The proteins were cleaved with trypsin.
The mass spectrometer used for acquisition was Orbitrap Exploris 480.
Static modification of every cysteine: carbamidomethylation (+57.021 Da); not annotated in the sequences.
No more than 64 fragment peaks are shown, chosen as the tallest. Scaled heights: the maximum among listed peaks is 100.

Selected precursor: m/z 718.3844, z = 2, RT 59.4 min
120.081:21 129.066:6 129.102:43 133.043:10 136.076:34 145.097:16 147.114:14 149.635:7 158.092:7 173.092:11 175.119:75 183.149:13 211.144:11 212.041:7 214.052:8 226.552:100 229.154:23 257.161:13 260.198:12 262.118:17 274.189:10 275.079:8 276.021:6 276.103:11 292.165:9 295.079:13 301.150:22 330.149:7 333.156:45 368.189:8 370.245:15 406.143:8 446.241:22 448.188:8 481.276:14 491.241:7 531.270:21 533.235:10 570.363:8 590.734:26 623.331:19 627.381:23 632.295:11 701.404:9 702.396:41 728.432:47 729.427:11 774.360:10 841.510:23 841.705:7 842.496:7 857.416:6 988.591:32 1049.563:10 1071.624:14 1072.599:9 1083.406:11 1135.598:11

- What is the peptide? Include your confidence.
  * TAQM(+15.99)FITGPNVIK (near certain)

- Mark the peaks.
  147.114: y1 +K | 260.198: y2 +I | 570.363: y5 +PNV | 627.381: y6 +G | 728.432: y7 +T | 841.510: y8 +I | 988.591: y9 +F | 1135.598: y10 +M(+15.99) | 173.092: b2 +TA | 301.150: b3 +Q | 448.188: b4 +M(+15.99) | 129.102: y1-H2O | 1071.624: y10-CH4SO | 623.331: y11-H2O²⁺ | 145.097: a2 | 120.081: immonium F

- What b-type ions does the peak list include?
  b2, b3 and b4.

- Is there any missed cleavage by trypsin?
  No, none.

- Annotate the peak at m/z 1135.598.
  Ion: y10. m/z: 1135.598. Corresponds to the last 10 residues (MFITGPNVIK), charge 1+.